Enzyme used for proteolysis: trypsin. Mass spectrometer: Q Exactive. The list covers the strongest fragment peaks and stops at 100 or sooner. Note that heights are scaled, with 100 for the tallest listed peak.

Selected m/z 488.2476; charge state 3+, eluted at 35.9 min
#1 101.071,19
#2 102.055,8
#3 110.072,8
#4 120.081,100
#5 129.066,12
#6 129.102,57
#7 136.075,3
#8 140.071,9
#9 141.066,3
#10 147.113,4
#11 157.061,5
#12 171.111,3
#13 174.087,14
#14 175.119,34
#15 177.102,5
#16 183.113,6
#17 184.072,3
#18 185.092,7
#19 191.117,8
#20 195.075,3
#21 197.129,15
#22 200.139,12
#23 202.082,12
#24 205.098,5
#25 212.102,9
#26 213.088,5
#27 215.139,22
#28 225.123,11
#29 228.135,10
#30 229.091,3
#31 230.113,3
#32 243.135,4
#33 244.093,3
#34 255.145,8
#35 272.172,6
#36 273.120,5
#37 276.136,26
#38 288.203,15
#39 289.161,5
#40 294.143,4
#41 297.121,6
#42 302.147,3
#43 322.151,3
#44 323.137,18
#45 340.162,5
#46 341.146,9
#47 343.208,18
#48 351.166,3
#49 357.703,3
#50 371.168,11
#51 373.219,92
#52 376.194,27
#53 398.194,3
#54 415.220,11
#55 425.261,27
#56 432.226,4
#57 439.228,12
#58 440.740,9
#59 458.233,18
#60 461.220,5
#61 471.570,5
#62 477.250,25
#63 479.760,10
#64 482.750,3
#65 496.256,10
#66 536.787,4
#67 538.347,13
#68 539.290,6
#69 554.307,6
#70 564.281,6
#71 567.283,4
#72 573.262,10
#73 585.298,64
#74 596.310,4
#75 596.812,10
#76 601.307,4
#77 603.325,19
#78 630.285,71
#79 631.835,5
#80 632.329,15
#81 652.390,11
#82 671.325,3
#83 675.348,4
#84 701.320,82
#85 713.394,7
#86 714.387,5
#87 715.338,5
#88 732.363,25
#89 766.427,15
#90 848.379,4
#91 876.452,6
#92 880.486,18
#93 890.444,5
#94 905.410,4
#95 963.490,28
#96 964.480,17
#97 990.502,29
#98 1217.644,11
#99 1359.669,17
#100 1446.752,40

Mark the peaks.
136.075 -> immonium Y, 174.087 -> a2, 175.119 -> y1, 184.072 -> b2-H2O, 202.082 -> b2, 273.120 -> b3, 373.219 -> y3, 567.283 -> y5-H2O, 585.298 -> y5, 713.394 -> y6, 876.452 -> y7, 963.490 -> y8

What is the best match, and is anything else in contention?
NSANISYKPDPTR - 98%
Apparently also in the isolation window: QTQVQNNNLHIR (3+), giving 230.113 -> b2, 288.203 -> y2, 425.261 -> y3, 538.347 -> y4, 652.390 -> y5, 766.427 -> y6